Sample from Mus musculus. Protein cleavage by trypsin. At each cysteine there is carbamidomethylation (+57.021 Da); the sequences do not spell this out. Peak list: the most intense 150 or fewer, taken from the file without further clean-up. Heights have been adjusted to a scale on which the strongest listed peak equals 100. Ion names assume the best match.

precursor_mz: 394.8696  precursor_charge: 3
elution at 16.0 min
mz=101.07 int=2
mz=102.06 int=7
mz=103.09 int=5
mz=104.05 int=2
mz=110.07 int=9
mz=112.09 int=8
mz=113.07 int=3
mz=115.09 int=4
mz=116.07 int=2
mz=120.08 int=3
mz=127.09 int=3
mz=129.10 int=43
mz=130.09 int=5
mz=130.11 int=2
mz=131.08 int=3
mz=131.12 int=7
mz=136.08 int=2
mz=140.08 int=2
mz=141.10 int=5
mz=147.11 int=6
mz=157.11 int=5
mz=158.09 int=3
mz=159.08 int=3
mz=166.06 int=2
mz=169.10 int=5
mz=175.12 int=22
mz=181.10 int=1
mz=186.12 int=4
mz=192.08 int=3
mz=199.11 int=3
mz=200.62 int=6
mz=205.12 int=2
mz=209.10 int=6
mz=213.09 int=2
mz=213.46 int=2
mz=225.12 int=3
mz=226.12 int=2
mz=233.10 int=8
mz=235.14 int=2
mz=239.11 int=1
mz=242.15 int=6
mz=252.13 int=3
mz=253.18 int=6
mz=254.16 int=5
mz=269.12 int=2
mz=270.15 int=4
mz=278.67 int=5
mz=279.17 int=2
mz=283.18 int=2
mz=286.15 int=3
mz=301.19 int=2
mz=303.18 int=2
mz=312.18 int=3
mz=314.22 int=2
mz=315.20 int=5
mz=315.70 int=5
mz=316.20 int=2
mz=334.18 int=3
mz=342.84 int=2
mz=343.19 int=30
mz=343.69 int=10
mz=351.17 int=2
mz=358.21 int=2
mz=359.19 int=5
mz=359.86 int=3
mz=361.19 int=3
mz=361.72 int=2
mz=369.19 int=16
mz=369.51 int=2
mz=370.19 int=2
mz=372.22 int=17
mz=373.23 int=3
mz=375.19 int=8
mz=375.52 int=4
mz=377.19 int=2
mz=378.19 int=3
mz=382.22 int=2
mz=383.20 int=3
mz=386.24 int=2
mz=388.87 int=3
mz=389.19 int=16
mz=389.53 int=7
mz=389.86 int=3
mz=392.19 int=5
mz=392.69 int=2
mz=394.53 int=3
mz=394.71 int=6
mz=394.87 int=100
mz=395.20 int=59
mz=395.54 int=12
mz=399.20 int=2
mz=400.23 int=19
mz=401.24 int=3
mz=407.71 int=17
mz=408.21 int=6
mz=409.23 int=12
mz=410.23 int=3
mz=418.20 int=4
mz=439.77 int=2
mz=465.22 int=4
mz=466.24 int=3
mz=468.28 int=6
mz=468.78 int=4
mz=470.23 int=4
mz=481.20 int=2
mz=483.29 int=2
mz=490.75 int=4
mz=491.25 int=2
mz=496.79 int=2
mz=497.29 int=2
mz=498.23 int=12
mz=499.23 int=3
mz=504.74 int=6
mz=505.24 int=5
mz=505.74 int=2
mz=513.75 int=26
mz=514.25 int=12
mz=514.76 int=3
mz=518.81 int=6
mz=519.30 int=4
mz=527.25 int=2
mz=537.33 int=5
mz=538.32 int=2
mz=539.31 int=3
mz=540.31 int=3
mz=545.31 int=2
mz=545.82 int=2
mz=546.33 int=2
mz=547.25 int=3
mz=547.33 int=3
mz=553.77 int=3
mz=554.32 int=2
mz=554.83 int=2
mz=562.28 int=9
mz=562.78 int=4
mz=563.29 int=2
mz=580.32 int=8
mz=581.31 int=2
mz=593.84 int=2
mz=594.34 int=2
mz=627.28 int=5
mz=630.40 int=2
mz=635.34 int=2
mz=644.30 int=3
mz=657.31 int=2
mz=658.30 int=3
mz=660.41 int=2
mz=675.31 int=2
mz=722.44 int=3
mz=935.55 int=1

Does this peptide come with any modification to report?
No, none to report.

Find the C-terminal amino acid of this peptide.
R, that is, arginine.

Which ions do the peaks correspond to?
175.12 -> y1 +R; 303.18 -> y2 +Q; 400.23 -> y3 +P; 200.62 -> y3++; 278.67 -> y4++ +R; 343.19 -> y5++ +E; 407.71 -> y6++ +E; 513.75 -> y8++ +PD; 342.84 -> y8+++; 254.16 -> b2 +RP; 369.19 -> b3 +D; 498.23 -> b4 +E; 392.19 -> b6++ +ER; 504.74 -> b8++ +PQ; 157.11 -> y1-H2O; 158.09 -> y1-NH3; 286.15 -> y2-NH3; 382.22 -> y3-H2O; 538.32 -> y4-H2O; 539.31 -> y4-NH3; 334.18 -> y5-H2O++; 351.17 -> b3-H2O; 481.20 -> b4-NH3; 470.23 -> a4; 388.87 -> prec-H2O+++; 389.19 -> prec-NH3+++; 394.87 -> prec+++; 101.07 -> Imm-Q; 102.06 -> Imm-E; 112.09 -> Imm-R-NH3; 279.17 -> y4++ isotope; 343.69 -> y5++ isotope; 370.19 -> b3 isotope; 389.53 -> prec-NH3+++ isotope; 389.86 -> prec-NH3+++ 2nd isotope; 392.69 -> b6++ isotope; 395.20 -> prec+++ isotope; 395.54 -> prec+++ 2nd isotope; 401.24 -> y3 isotope; 408.21 -> y6++ isotope; 499.23 -> b4 isotope; 505.24 -> b8++ isotope; 514.25 -> y8++ isotope; 514.76 -> y8++ 2nd isotope

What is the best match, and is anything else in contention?
RPDEERPQR
Probability correct: 99%